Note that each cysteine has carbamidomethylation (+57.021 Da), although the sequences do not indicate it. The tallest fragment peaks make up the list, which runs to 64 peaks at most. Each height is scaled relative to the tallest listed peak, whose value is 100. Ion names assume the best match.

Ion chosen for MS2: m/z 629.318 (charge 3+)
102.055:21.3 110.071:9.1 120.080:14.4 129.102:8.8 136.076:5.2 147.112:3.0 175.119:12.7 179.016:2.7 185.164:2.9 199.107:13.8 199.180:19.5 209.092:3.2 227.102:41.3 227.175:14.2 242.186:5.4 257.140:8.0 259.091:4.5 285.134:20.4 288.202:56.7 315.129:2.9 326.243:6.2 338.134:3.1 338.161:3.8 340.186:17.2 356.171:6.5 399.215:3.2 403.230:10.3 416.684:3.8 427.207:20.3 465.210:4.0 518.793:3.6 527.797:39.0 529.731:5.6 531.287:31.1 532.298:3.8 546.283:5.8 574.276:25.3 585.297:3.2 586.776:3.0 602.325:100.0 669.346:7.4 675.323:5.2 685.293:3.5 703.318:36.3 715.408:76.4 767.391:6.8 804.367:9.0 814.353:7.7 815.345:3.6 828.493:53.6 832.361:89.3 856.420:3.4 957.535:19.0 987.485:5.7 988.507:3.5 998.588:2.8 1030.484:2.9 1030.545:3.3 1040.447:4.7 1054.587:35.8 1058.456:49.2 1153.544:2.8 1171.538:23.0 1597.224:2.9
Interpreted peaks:
175.119 → y1 +R
288.202 → y2 +I
403.230 → y3 +D
531.287 → y4 +Q
602.325 → y5 +A
715.408 → y6 +L
828.493 → y7 +L
957.535 → y8 +E
1054.587 → y9 +P
527.797 → y9^2
285.134 → b2 +HF
356.171 → b3 +A
427.207 → b4 +A
574.276 → b5 +F
703.318 → b6 +E
832.361 → b7 +E
416.684 → b7^2
465.210 → b8^2 +P
1058.456 → b9 +E
529.731 → b9^2
1171.538 → b10 +L
856.420 → b15^2
585.297 → y5-NH3
518.793 → y9-H2O^2
338.161 → b3-H2O
814.353 → b7-H2O
1040.447 → b9-H2O
257.140 → a2
399.215 → a4
546.283 → a5
675.323 → a6
804.367 → a7
199.107 → int. EP-CO
199.180 → int. LL-CO
209.092 → int. EP-H2O
227.102 → int. EP
227.175 → int. LL
259.091 → int. EE
315.129 → int. AQD
340.186 → int. PEL
102.055 → imm E
110.071 → imm H
120.080 → imm F
Matches: {"HFAAFEEPELLAQDIR": "99%"}
PTMs: none
Calculated mass: 1884.9370 Da
Cleavages seen: 14 of 15
Source protein: Epoxide hydrolase 1 (EPHX1, P07099)
Organism: Homo sapiens
Neutral mass: 1884.932 Da
Stretches of unproven order: H1-F2

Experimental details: Species: Homo sapiens. Recorded for this sample: clinical group: histologically normal; time: adult; material: liver; extract: basic reversed-phase peptide fractionation; method: basic reversed-phase fractionation, LTQ Orbitrap Velos; fraction: 15. The peptide ions were fragmented by HCD.